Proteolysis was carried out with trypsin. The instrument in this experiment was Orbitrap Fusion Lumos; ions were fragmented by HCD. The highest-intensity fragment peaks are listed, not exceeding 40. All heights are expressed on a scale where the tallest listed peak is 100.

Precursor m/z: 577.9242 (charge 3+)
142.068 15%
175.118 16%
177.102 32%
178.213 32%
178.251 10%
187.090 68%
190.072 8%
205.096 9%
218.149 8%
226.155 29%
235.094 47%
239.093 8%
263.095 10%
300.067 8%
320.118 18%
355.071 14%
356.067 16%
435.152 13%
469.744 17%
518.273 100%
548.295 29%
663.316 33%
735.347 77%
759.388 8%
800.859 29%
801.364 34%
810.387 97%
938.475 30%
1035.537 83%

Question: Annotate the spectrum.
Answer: 175.118 (y1) | 226.155 (internal-PK) | 235.094 (a2) | 263.095 (b2) | 320.118 (b3) | 435.152 (internal-GFDD) | 469.744 (y7++) | 518.273 (y8++) | 548.295 (y4) | 663.316 (y5) | 735.347 (y12++) | 800.859 (y13++) | 801.364 (y13++ iso1) | 810.387 (y6) | 938.475 (y7) | 1035.537 (y8)

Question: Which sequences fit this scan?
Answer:
1) MMGFDDPKFDELMR (very strong, 99%)

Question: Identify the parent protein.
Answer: Uncharacterized protein (I4F81_004050, A0ACC3BTU6, Pyropia yezoensis), residues 354 to 367.

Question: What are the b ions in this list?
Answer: b2 and b3.